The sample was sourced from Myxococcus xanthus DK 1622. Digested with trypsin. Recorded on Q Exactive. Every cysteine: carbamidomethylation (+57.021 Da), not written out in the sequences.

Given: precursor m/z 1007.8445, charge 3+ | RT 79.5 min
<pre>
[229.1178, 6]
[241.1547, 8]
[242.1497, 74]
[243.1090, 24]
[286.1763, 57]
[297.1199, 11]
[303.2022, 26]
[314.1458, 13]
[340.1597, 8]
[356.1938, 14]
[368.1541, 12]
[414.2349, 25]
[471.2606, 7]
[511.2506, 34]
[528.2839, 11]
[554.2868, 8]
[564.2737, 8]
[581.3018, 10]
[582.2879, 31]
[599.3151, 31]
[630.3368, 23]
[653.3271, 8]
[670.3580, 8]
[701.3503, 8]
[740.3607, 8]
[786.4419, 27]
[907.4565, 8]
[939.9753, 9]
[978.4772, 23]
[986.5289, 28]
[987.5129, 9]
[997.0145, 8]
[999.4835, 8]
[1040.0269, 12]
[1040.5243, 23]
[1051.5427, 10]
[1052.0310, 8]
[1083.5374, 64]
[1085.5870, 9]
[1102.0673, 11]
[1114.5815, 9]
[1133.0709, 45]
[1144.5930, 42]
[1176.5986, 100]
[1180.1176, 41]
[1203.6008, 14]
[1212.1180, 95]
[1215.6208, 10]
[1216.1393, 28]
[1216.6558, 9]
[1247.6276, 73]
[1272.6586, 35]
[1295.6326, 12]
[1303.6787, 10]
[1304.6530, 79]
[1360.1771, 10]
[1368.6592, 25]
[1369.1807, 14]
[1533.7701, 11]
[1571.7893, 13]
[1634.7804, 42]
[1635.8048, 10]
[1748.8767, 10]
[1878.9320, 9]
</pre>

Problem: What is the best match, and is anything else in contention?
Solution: TALQNAASVSSLMLTTEAM[+15.9949]VAERPKEEK
Est. probability: 95%
Not ruled out: none found

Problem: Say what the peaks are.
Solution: 630.3368 [y5], 786.4419 [y6], 986.5289 [y8], 1085.5870 [y9], 1303.6787 [y11], 1533.7701 [y13], 1634.7804 [y14], 1878.9320 [y16], 939.9753 [y16^2], 1040.0269 [y18^2], 1083.5374 [y19^2], 1133.0709 [y20^2], 1176.5986 [y21^2], 1212.1180 [y22^2], 1247.6276 [y23^2], 1304.6530 [y24^2], 1368.6592 [y25^2], 286.1763 [b3], 414.2349 [b4], 528.2839 [b5], 599.3151 [b6], 670.3580 [b7], 1215.6208 [y10-17], 987.5129 [y17-18^2], 1051.5427 [y19-64^2], 1144.5930 [y21-64^2], 1180.1176 [y22-64^2], 1203.6008 [y22-17^2], 1272.6586 [y24-64^2], 1295.6326 [y24-18^2], 1360.1771 [y25-17^2], 511.2506 [b5-17], 581.3018 [b6-18], 582.2879 [b6-17], 653.3271 [b7-17], 740.3607 [b8-17], 1571.7893 [b16-18], 242.1497 [int LQ], 243.1090 [int QN], 314.1458 [int QNA], 356.1938 [int LQN], 1040.5243 [y18^2 iso1]

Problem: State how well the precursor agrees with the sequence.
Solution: m/z (calc) = 1007.8459; error = -1.4 ppm.

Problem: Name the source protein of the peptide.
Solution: Chaperonin GroEL 2 (groEL2, Q1D2S1), residues 500 to 527.

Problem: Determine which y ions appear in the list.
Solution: y5, y6, y8, y9, y11, y13, y14, y16, y18, y19, y20, y21, y22, y23, y24 and y25.

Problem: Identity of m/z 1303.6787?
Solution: mz=1303.6787; ion=y11; description=the last 11 residues (AMVAERPKEEK), charge 1+